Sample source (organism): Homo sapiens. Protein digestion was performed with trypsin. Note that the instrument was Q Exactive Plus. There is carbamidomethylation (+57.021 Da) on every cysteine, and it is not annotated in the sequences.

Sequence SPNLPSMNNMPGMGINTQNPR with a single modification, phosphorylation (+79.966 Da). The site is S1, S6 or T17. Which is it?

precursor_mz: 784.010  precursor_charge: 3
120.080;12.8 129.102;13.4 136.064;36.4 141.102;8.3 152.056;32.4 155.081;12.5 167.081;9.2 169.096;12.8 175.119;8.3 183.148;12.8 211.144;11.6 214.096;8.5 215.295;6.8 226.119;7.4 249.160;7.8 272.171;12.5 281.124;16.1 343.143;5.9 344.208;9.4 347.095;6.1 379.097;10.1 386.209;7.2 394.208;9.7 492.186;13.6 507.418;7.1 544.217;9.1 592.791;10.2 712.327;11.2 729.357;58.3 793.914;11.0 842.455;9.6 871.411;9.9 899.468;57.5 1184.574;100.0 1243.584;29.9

b3 at 379.097 and b4 at 492.186: consistent with S1, not with S6. Placement on S1 fits y6 at 729.357, y8 at 899.468 and y11 at 1184.574; placement on T17 does not. The peptide is S[+79.9663]PNLPSMNNMPGMGINTQNPR, with the modification on S1.

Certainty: 99%
Assigned peaks: y11 (1184.57); y6 (729.36); y8 (899.47); b3-H3PO4 (281.12); b4 (492.19); int LP-CO (183.15); y2 (272.17); int PG (155.08); int LP (211.14); y6-NH3 (712.33); y11++ (592.79); b3 (379.10); b4-H3PO4 (394.21); y7 (842.46); b2-H3PO4 (167.08); int PSMNN (544.22); y1 (175.12); y3 (386.21); int NMP (343.14)